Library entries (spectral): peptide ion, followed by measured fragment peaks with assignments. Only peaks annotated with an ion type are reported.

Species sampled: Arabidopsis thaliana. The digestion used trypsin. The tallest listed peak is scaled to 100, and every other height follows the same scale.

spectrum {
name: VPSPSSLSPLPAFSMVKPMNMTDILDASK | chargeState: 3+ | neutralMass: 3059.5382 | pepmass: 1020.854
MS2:
147.11 3 y1
157.10 4 internal PS-CO
167.08 2 internal PS-H2O
169.10 3 internal PA
169.13 7 a2
183.15 2 internal PL-CO
185.09 10 internal PS
197.13 8 b2
211.14 1 internal PL
228.17 4 internal VK
234.14 7 y2
254.11 4 internal SPS-H2O
272.12 4 internal SPS
284.16 8 b3
305.18 10 y3
316.16 3 internal PAF
343.14 1 internal PMN
369.17 2 internal PSPS
403.20 4 internal PAFS
420.21 9 y4
468.24 1 b5
472.24 6 internal PSSLS
533.29 8 y5
555.28 3 b6
569.29 4 internal PSPSSL
613.33 1 internal PLPAFS
633.30 7 internal PAFSMV
640.36 4 a7
646.37 8 y6
650.35 4 b7-H2O
668.35 7 b7
690.26 5 internal PMNMTD
732.36 13 y13²⁺
737.37 5 b8-H2O
755.39 8 b8
761.40 6 y7
862.45 5 y8
890.94 2 y16²⁺
926.46 23 y26³⁺
955.47 3 y27³⁺
965.52 33 b10
987.83 18 y28³⁺
993.49 3 y9
1048.51 28 y19²⁺
1107.53 6 y10
1144.57 2 y21-H2O²⁺
1153.57 63 y21²⁺
1188.58 3 y22-NH3²⁺
1197.09 53 y22²⁺
1238.57 3 y11
1280.69 3 b13
1297.15 11 y24²⁺
1317.62 5 y12-H2O
1335.62 100 y12
1340.66 12 y25²⁺
1349.70 10 b14-H2O
1367.70 7 b14
1389.18 36 y26²⁺
1432.70 30 y27²⁺
1463.71 22 y13
1498.75 11 b15
1597.82 14 b16
1693.82 4 y15
1780.85 8 y16
}
Conf.: 90%
Runners-up: PVSPSSLSPLPAFSMVKPMNMTDILDASK (confidence 5%)